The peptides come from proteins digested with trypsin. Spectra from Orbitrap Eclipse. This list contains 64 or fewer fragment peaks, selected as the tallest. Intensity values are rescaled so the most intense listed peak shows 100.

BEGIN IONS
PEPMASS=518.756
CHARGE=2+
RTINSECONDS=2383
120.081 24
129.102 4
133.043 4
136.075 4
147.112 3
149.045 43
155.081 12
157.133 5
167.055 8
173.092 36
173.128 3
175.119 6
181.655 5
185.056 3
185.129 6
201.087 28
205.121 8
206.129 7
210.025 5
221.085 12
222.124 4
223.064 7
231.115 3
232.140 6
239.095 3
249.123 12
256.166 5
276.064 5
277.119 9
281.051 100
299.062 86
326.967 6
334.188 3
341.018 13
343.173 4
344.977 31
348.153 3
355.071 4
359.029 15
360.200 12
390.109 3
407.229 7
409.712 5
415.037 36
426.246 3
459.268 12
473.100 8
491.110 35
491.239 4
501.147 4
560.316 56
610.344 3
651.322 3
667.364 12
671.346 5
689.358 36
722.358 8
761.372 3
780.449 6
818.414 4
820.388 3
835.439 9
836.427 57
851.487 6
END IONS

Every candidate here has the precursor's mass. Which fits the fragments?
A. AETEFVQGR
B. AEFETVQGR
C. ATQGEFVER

B. A count of matched b and y ions gives 6 for A, 9 for B and 2 for C.

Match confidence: near certain
What each peak is: 175.119 y1, 232.140 y2, 360.200 y3, 459.268 y4, 560.316 y5, 689.358 y6, 836.427 y7, 201.087 b2, 348.153 b3, 343.173 y3-17, 671.346 y6-18, 818.414 y7-18, 409.712 y7-18^2, 173.092 a2, 120.081 imm(F)
Probable second peptide in the scan: LAAIGAHVQR, 2+, precursor 518.31. Ions: 185.129 b2, 256.166 b3, 610.344 y5, 667.364 y6, 780.449 y7, 851.487 y8